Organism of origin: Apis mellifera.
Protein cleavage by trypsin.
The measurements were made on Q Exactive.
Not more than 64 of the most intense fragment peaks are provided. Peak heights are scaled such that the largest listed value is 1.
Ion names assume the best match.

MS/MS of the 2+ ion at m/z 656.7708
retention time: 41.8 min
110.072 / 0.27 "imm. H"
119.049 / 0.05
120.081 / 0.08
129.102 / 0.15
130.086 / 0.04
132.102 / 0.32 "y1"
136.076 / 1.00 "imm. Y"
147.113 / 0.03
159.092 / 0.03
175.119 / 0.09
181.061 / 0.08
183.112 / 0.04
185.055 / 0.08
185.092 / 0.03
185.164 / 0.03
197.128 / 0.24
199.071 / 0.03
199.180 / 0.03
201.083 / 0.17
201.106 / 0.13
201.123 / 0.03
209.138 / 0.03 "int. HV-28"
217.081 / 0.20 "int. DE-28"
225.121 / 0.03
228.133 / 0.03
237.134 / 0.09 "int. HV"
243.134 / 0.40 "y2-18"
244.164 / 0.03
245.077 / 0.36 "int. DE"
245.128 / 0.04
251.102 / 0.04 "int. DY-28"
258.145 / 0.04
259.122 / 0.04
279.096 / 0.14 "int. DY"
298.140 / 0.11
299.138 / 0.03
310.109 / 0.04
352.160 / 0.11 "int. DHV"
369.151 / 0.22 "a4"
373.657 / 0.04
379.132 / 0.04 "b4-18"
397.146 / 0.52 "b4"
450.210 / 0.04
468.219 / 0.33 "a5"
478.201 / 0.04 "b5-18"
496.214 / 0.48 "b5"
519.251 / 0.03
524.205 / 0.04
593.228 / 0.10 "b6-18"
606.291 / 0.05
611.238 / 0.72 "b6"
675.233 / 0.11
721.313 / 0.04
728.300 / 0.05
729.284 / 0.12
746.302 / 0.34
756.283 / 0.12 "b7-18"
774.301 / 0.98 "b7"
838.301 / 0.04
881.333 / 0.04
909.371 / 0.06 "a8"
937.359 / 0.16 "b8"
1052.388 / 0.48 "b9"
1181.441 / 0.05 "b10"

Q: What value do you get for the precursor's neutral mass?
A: By the relation M = (m/z − 1.00728) × 2, M is 1311.527 Da.

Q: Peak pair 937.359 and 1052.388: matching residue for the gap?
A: A residue mass of 115.027, that of aspartate (D), matches the observed gap of 115.029.

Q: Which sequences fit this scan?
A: {"SGDHVDYYDEL": "99%"}

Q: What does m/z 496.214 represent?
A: m/z 496.214 is labelled b5, which refers to the first 5 residues (SGDHV), charge 1+.

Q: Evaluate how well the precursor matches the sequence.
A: +1.2 ppm, based on a calculated m/z of 656.7700.

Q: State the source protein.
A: Sepiapterin reductase (LOC551857, A0A7M7M5A8), residues 253 to 263.

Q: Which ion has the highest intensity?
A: m/z 136.076: imm. Y, the immonium ion of tyrosine.